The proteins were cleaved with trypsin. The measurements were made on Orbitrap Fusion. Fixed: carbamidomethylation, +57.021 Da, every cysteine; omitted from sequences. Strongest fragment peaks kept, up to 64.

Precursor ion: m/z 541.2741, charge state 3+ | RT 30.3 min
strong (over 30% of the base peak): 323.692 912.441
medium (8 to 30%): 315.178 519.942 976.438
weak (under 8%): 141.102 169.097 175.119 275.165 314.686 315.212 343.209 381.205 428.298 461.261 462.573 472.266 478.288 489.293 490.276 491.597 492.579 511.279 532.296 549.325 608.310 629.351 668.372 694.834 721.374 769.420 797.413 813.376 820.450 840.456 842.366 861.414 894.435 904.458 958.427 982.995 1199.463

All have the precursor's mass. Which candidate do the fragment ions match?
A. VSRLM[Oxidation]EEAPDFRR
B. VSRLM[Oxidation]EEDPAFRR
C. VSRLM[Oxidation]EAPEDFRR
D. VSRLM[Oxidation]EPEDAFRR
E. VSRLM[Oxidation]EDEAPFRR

B
Count the b and y ions that match: 5 for A, 9 for B, 3 for C, 5 for D and 5 for E.

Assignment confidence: confident
Fragment matches:
169.10 b(2)-18
175.12 y(1)
275.17 y(4)^2+
315.18 y(5)-17^2+
315.21 a(3)
323.69 y(5)^2+
343.21 b(3)
381.21 y(6)^2+
461.26 y(3)-17
472.27 internal-PAFR
478.29 y(3)
519.94 precursor-64^3+
532.30 y(4)-17
549.33 y(4)
629.35 y(5)-17
668.37 b(6)-64
797.41 b(7)-64
861.41 b(7)
912.44 b(8)-64
958.43 b(8)-18
976.44 b(8)